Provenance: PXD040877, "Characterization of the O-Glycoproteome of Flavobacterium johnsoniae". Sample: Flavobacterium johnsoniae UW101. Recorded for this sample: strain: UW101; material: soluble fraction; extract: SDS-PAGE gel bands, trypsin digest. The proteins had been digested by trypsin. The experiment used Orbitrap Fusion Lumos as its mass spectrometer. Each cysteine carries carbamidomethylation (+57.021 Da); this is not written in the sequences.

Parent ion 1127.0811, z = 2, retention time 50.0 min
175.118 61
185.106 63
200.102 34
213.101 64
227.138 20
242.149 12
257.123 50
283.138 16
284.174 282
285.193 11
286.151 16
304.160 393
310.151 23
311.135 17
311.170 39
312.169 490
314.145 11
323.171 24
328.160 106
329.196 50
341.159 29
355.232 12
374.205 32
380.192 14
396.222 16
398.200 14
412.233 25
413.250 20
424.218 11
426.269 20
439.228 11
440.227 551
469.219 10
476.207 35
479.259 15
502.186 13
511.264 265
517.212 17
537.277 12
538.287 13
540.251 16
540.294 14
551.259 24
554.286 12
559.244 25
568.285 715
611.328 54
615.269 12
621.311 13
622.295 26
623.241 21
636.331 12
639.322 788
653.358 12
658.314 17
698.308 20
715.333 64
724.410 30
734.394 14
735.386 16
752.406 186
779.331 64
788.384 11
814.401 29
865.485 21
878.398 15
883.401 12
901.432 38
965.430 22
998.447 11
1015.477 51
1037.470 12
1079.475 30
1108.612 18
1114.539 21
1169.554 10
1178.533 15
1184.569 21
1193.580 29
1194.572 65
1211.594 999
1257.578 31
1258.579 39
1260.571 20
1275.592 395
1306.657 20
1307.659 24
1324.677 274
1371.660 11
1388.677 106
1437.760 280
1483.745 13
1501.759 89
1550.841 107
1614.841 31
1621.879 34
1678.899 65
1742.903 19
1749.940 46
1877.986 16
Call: [+26.0157]-VWQAGAILLPVNSVGVM[+15.9949]GDER
Match probability: 90%
Mods: an acetaldehyde adduct on the N-terminus and oxidation on M17
Share of listed intensity explained: 89%
Observed mass: 2252.148 Da
Residues the ladder does not order: V1-W2, G15-V16, G18-D19
Identified fragments: y1 (175.118) | internal QA (200.102) | internal GAI (242.149) | internal QAG (257.123) | a2 (284.174) | y2-H2O (286.151) | y2 (304.160) | internal PVN (311.170) | b2 (312.169) | internal QAGA (328.160) | internal GAIL (355.232) | internal PVNS (398.200) | a3 (412.233) | b3 (440.227) | y4 (476.207) | b4 (511.264) | a5 (540.294) | b5-NH3 (551.259) | internal PVNSVG (554.286) | y5-CH4SO (559.244) | b5 (568.285) | a6 (611.328) | b6-H2O (621.311) | b6-NH3 (622.295) | y5 (623.241) | b6 (639.322) | y6-CH4SO (658.314) | y7-CH4SO (715.333) | a7 (724.410) | b7-H2O (734.394) | b7 (752.406) | y7 (779.331) | y8-CH4SO (814.401) | b8 (865.485) | y8 (878.398) | y9-CH4SO (901.432) | y9 (965.430) | y10-CH4SO (1015.477) | y10 (1079.475) | y11-CH4SO (1114.539) | y11 (1178.533) | y12-CH4SO (1211.594) | y12-H2O (1257.578) | y12-H2O 13C (1258.579) | y12 (1275.592) | y13-CH4SO (1324.677) | y13-NH3 (1371.660) | y13 (1388.677) | y14-CH4SO (1437.760) | y14-H2O (1483.745) | y14 (1501.759) | y15-CH4SO (1550.841) | y15 (1614.841) | y16-CH4SO (1621.879) | y17-CH4SO (1678.899) | y17 (1742.903) | y18-CH4SO (1749.940) | y19-CH4SO (1877.986)